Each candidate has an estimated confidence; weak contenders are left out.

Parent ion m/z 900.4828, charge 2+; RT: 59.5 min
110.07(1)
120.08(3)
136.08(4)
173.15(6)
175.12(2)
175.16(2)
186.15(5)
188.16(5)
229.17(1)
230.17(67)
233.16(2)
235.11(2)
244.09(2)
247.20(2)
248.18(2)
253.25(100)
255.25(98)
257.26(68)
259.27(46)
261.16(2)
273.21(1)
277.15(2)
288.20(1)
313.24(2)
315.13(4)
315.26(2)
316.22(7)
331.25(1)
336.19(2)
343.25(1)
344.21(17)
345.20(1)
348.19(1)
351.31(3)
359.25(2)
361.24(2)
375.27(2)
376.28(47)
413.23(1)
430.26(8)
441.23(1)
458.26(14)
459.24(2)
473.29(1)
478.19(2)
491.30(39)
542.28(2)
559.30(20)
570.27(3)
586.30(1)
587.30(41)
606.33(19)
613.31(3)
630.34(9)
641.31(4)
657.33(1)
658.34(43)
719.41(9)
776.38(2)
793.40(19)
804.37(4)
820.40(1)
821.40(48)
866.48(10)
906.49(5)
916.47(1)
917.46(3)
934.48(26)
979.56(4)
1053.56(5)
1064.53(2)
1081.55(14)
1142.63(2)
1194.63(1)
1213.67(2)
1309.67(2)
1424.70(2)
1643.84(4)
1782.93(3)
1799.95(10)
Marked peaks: 376.28 = y1 +K(+229.16), 491.30 = y2 +D, 606.33 = y3 +N(+0.98), 719.41 = y4 +I, 866.48 = y5 +F, 979.56 = y6 +L, 1142.63 = y7 +Y, 1213.67 = y8 +A, 344.21 = b1 +(+229.16)-N, 458.26 = b2 +N, 587.30 = b3 +E, 658.34 = b4 +A, 821.40 = b5 +Y, 934.48 = b6 +L, 1081.55 = b7 +F, 1194.63 = b8 +I, 1309.67 = b9 +N(+0.98), 1424.70 = b10 +D, 359.25 = y1-NH3, 473.29 = y2-H2O, 441.23 = b2-NH3, 570.27 = b3-NH3, 641.31 = b4-NH3, 804.37 = b5-NH3, 916.47 = b6-H2O, 917.46 = b6-NH3, 1064.53 = b7-NH3, 316.22 = a1, 430.26 = a2, 559.30 = a3, 630.34 = a4, 793.40 = a5, 906.49 = a6, 1053.56 = a7, 1799.95 = parent, 233.16 = int LF-CO, 235.11 = int AY, 244.09 = int NE, 261.16 = int LF, 277.15 = int YL, 315.13 = int NEA, 348.19 = int AYL, 478.19 = int NEAY, 120.08 = imm(F), 136.08 = imm(Y), 230.17 = whole tag
First choice: (+229.16)-NNEAYLFIN(+0.98)DK(+229.16)
Match confidence: 0.99
Mods: a TMT 6/10/11-plex tag on the N-terminus, deamidation on N9 and a TMT 6/10/11-plex tag on K11
Chemical formula: C76[13C]8H128N16[15N]2O25
Monoisotopic mass: 1798.9507 Da
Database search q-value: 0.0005
Order taken from the database: none

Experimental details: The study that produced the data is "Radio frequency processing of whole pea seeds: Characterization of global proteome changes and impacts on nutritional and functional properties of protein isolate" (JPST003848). Biological source: Lathyrus oleraceus subsp. oleraceus. The sample: material: seed protein isolate. Protein cleavage by trypsin. Mass spectrometer: Q Exactive.